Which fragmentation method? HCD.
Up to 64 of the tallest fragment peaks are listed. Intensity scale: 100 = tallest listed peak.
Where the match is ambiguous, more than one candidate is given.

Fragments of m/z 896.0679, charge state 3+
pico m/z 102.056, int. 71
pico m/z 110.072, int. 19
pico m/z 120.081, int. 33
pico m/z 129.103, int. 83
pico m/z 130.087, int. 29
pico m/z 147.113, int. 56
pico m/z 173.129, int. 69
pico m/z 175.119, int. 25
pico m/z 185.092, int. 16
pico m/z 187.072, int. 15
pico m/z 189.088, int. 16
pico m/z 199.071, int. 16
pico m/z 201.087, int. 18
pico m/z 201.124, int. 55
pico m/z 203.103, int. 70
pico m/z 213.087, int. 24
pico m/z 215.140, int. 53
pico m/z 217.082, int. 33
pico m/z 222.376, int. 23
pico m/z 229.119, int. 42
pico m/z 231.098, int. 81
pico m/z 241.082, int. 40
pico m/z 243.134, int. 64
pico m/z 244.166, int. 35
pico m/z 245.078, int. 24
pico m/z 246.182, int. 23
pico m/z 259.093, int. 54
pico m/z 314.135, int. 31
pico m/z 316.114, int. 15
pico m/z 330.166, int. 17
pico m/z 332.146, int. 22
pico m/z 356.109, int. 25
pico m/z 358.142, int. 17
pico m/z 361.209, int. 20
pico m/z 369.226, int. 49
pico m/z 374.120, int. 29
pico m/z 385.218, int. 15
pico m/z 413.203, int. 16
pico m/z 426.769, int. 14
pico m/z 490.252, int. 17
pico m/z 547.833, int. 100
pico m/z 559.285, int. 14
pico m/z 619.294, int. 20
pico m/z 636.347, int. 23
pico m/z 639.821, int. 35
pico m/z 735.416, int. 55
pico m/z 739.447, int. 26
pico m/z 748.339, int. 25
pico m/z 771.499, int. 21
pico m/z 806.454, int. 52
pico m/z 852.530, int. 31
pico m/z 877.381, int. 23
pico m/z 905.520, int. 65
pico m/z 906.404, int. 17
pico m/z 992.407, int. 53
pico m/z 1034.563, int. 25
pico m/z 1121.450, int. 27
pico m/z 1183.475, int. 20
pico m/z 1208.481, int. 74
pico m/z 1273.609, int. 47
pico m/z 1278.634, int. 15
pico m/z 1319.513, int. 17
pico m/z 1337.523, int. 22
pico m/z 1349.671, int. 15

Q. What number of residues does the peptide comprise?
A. The peptide has 24 residues.

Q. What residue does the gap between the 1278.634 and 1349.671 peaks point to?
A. The step is 71.037; alanine (A) has residue mass 71.037 and matches it.

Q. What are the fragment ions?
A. y1 at 147.113, y2 at 246.182, y3 at 361.209, y4 at 490.252, y5 at 619.294, y6 at 748.339, y7 at 877.381, y8 at 992.407, y9 at 1121.450, y10 at 1208.481, y11 at 1337.523, b2 at 201.124, b6 at 636.347, b7 at 735.416, b8 at 806.454, b9 at 905.520, b10 at 1034.563, b12 at 1278.634, b12 2+ at 639.821, b13 at 1349.671, y1-H2O at 129.103, y1-NH3 at 130.087, y11-H2O at 1319.513, a2 at 173.129, internal-EDA at 316.114, internal-EED-H2O at 356.109, internal-EED at 374.120, E immonium at 102.056, H immonium at 110.072

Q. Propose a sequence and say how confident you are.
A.
1. ISGQHLVAVEEDAESEDEEEEDVK (99%)